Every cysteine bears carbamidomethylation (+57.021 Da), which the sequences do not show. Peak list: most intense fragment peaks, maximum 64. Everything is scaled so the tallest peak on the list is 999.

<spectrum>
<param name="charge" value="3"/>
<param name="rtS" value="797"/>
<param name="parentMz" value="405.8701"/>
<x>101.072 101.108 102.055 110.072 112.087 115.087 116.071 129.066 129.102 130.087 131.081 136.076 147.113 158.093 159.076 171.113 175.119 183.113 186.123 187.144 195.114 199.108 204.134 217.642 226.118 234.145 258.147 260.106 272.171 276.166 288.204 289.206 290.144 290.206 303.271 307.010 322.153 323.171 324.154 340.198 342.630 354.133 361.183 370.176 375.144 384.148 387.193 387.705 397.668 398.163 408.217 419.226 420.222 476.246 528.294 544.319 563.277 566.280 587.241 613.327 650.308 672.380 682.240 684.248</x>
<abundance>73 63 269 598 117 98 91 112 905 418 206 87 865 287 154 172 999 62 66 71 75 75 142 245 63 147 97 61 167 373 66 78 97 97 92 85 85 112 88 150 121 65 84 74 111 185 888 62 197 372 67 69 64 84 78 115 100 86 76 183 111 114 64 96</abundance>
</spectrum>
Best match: KNPPESSGNTGK, probability 0.99
Molecular formula: C49H82N16O20
Precursor error: -0.5 ppm
Matched intensity: 30%
Bonds covered: 7 of 11
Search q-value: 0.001
Protein's organism: Homo sapiens
Order not shown by the fragments: K1-P3, P4-E5, N9-T10
Marked peaks: {"101.108": "a1", "102.055": "imm(E)", "129.102": "y1-H2O", "130.087": "y1-NH3", "147.113": "y1", "186.123": "y2-H2O", "204.134": "y2", "226.118": "b2-NH3", "323.171": "b3-NH3", "340.198": "b3", "419.226": "y4", "420.222": "b4-NH3", "476.246": "y5", "563.277": "y6", "650.308": "y7"}

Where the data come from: The sample derives from Homo sapiens. Recorded for this sample: material: brain tissue; clinical group: idiopathic Parkinson's disease. Digestion enzyme: trypsin. Acquisition: HCD on Q Exactive HF.